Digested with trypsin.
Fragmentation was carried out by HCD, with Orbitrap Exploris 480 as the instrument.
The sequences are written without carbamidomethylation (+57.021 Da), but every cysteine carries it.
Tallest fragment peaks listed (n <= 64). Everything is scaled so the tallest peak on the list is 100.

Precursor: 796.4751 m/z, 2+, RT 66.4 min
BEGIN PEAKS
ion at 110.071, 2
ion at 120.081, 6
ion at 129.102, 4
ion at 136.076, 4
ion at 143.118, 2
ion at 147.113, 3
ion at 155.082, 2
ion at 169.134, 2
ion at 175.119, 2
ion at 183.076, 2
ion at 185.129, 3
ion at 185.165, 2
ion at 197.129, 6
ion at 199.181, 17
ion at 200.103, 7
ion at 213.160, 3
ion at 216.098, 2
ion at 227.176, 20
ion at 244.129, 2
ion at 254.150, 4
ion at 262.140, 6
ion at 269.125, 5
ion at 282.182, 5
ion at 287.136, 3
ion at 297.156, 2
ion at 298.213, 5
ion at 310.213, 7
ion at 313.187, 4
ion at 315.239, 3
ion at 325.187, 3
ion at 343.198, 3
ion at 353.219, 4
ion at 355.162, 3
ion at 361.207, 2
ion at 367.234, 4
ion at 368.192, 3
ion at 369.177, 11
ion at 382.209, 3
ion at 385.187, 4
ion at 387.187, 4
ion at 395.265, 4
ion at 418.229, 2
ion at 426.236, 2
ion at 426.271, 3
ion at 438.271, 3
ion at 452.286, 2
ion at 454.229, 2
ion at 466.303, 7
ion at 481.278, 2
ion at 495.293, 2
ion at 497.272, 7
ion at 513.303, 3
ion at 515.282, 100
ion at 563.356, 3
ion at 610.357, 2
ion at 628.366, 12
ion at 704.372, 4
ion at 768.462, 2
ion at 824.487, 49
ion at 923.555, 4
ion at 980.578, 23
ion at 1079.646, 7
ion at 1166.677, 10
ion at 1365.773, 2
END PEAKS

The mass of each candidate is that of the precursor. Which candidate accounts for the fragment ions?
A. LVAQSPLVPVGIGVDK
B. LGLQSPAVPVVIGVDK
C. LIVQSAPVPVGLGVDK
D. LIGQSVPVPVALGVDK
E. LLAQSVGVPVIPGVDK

LLAQSVGVPVIPGVDK (E).

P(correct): 99%
Peak identities: y1 (147.113), y2 (262.140), y3 (361.207), y4 (418.229), y5 (515.282), y6 (628.366), y8 (824.487), y9 (923.555), y10 (980.578), y11 (1079.646), y12 (1166.677), y14 (1365.773), b2 (227.176), b3 (298.213), b4 (426.271), b5 (513.303), b8 (768.462), y1-H2O (129.102), y2-H2O (244.129), y3-H2O (343.198), y5-H2O (497.272), y6-H2O (610.357), b5-H2O (495.293), a2 (199.181), internal PG (155.082), internal VP-CO (169.134), internal LA (185.129), internal VI-CO (185.165), internal VP (197.129), internal AQ (200.103), internal VI (213.160), internal QS (216.098), internal GVP (254.150), internal AQS-H2O (269.125), internal AQS (287.136), internal PVI (310.213), internal LAQ (313.187), internal VGVP (353.219), internal VIPG (367.234), internal PGVD (369.177), internal PVIPGV (563.356)